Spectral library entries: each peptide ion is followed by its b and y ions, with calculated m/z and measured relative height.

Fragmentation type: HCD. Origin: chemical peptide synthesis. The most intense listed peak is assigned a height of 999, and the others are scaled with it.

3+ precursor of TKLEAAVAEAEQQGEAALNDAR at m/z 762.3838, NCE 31
175.119	225 (y1)
230.150	113 (b2)
246.156	399 (y2)
343.234	79 (b3)
357.213	48 (b7++)
361.183	65 (y3)
457.253	62 (b9++)
472.277	64 (b4)
475.226	962 (y4)
492.772	55 (b10++)
522.757	42 (y10++)
588.310	536 (y5)
614.351	213 (b6)
621.322	68 (b12++)
659.347	609 (y6)
713.419	389 (b7)
713.862	57 (b14++)
730.384	775 (y7)
784.456	196 (b8)
859.427	241 (y8)
913.499	264 (b9)
916.448	999 (y9)
984.536	181 (b10)
1028.501	93 (y20++)
1044.507	302 (y10)
1113.579	208 (b11)
1172.565	83 (y11)
1241.637	123 (b12)

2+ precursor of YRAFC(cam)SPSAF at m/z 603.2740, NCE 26
166.086	962 (y1)
237.123	476 (y2)
320.172	61 (b2)
391.209	35 (b3)
393.174	105 (b6++)
421.208	411 (y4)
441.700	53 (b7++)
485.216	143 (b8++)
508.240	143 (y5)
520.735	218 (b9++)
538.277	113 (b4)
698.308	345 (b5)
785.340	999 (b6)
969.425	699 (b8)
1040.462	986 (b9)

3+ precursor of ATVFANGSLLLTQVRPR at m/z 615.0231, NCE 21
173.092	136 (b2)
272.160	53 (b3)
378.727	7 (y6++)
419.229	45 (b4)
435.269	4 (y7++)
490.266	23 (b5)
491.811	8 (y8++)
548.353	9 (y9++)
591.870	20 (y10++)
604.309	7 (b6)
620.380	94 (y11++)
661.330	2 (b7)
677.402	266 (y12++)
712.920	535 (y13++)
786.449	999 (b15++)
786.454	999 (y14++)
835.989	421 (y15++)
886.513	11 (y16++)

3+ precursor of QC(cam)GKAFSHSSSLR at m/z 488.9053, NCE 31
175.119	367 (y1)
289.096	45 (b2)
343.683	324 (y6++)
375.235	50 (y3)
387.199	113 (y7++)
460.733	109 (y8++)
462.267	304 (y4)
496.251	270 (y9++)
549.299	999 (y5)
560.299	69 (y10++)
588.810	351 (y11++)
668.825	156 (y12++)
686.358	172 (y6)
773.390	161 (y7)
920.458	45 (y8)
991.496	55 (y9)